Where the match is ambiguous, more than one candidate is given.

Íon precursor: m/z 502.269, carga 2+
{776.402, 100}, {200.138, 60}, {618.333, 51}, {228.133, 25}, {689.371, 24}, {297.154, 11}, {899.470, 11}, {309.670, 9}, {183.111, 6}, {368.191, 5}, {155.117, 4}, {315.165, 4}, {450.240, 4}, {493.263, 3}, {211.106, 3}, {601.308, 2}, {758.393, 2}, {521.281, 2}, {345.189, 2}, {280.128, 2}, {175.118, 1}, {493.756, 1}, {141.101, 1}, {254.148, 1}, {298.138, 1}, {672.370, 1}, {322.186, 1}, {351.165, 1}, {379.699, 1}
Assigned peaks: 175.118 [y1]; 322.186 [y2]; 450.240 [y3]; 521.281 [y4]; 618.333 [y5]; 309.670 [y5 2+]; 689.371 [y6]; 345.189 [y6 2+]; 776.402 [y7]; 228.133 [b2]; 315.165 [b3]; 601.308 [y5-NH3]; 758.393 [y7-H2O]; 379.699 [y7-H2O 2+]; 211.106 [b2-NH3]; 297.154 [b3-H2O]; 298.138 [b3-NH3]; 368.191 [b4-H2O]; 200.138 [a2]; 493.263 [parent-H2O 2+]; 493.756 [parent-NH3 2+]
Proposed sequence: NLSAPAQFR - 99%
Intensity explained: 92%
Bonds covered: 7 of 8
Observed mass: 1002.523 Da
Order not shown by the fragments: N1-L2

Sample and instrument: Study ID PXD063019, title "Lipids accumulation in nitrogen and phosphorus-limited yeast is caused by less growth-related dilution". The study covers Yarrowia lipolytica and Rhodotorula toruloides. Sample conditions: strain: IFO0880; material: cells; method: label-free data-dependent acquisition, Orbitrap Fusion Lumos. The digesting enzyme was trypsin. The method of fragmentation was HCD.